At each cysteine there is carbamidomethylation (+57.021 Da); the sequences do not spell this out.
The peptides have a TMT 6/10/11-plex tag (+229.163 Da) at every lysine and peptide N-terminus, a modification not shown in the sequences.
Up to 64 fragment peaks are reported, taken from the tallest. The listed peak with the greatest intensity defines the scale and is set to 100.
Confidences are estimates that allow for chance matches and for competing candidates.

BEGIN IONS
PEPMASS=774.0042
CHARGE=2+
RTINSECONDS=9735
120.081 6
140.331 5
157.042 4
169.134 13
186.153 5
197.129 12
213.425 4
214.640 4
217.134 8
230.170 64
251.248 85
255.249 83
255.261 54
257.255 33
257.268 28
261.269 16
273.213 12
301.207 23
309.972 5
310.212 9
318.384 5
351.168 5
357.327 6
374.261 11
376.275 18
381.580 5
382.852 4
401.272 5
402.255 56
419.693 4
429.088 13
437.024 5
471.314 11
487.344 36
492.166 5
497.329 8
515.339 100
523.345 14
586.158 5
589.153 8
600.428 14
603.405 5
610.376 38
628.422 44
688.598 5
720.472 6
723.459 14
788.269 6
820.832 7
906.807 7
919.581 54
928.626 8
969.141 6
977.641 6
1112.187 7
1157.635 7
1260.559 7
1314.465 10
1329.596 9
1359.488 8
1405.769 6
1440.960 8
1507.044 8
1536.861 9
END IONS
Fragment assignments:
376.28  y1 +K
523.35  y2 +F
610.38  y3 +S
723.46  y4 +L
919.58  y6 +PV
301.21  b1 +A
402.26  b2 +T
515.34  b3 +L
628.42  b4 +I
497.33  b3-H2O
273.21  a1
374.26  a2
487.34  a3
600.43  a4
310.21  internal IPV
120.08  Imm-F
230.17  intact tag
Top hit: ATLIPVLSFK
Estimated confidence: 0.99
Calculated monoisotopic mass: 1545.9900 Da
Precursor mass error: +2.5 ppm
Explained intensity: 47%
Backbone bonds with an ion: 8 of 9
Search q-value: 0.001
Protein's organism: Cyprinodon variegatus
Neutral mass: 1545.994 Da
Order not shown by the fragments: P5-V6

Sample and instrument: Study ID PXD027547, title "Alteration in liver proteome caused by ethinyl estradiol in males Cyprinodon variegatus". The sample was sourced from Cyprinodon variegatus. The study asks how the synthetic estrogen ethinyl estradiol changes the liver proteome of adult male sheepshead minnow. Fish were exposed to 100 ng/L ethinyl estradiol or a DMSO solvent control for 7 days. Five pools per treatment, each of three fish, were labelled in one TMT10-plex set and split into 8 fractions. Sample details: run type: fraction series; material: liver; sex: male; TMT mix: 5 ethinyl estradiol 100 ng/L pools and 5 solvent control (DMSO) pools; time: 7 days exposure. The enzyme used for digestion was trypsin. MS/MS acquired on LTQ Orbitrap Elite.